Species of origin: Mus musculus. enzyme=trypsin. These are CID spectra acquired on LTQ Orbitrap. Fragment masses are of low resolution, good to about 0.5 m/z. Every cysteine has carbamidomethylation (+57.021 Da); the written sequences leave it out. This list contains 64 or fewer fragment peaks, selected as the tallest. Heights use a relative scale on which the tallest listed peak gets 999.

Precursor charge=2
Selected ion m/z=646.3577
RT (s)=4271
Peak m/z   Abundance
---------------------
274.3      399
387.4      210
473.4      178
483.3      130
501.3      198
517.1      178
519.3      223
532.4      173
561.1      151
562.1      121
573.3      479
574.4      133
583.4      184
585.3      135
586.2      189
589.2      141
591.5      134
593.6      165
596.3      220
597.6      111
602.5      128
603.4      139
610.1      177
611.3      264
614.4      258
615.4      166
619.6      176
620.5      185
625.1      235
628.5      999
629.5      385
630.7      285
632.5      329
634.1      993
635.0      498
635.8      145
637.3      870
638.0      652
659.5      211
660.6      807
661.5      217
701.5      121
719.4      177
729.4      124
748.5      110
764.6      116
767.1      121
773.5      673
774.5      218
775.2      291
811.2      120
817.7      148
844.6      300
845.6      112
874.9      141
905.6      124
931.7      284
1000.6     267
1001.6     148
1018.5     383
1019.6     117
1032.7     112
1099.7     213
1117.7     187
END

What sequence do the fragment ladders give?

The neutral mass is 1290.701 Da for the 2+ precursor at m/z 646.3577.

y-ion series, C-terminus onward, starting at 19.018 (water plus a proton):
y2 274.3: +255.3 = a gap, perhaps R + V
y3 387.4: +113.1 = L/I
y4 573.3: +185.9 = W
y5 660.6: +87.3 = S
y6 773.5: +112.9 = L/I
y7 844.6: +71.1 = A
y8 931.7: +87.1 = S
y9 1032.7: +101.0 = T
From the end of the y ladder to the whole peptide (MH+): 259.0 = a gap, perhaps C(+57.02) + V, or K/Q + M

b ladder, read from the N-terminal end, beginning with a proton (1.007):
b ion 519.3: +518.3 = unidentified residues
b ion 632.5: +113.2 = L/I
b ion 719.4: +86.9 = S
b ion 905.6: +186.2 = W
b ion 1018.5: +112.9 = L/I
b ion 1117.7: +99.2 = V
What remains between the final b ion and the whole peptide (MH+, less water)? 156.0 = R

Combined: <259.0>TSALSWLVR. These steps give only the mass of each gap. Any L could be I.

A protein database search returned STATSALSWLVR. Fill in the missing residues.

The gap of 259.0 is STA, calculated 259.117.
The whole peptide comes to 1290.693 Da, against 1290.701 measured.

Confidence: 99%
Annotation: 274.3 -> y2, 387.4 -> y3, 501.3 -> b6-18, 517.1 -> y9^2, 519.3 -> b6, 573.3 -> y4, 574.4 -> y4 isotope, 614.4 -> b7-18, 632.5 -> b7, 637.3 -> precursor-18^2, 660.6 -> y5, 661.5 -> y5 isotope, 701.5 -> b8-18, 719.4 -> b8, 773.5 -> y6, 774.5 -> y6 isotope, 844.6 -> y7, 845.6 -> y7 isotope, 905.6 -> b9, 931.7 -> y8, 1000.6 -> b10-18, 1001.6 -> b10-18 isotope, 1018.5 -> b10, 1019.6 -> b10 isotope, 1032.7 -> y9, 1099.7 -> b11-18, 1117.7 -> b11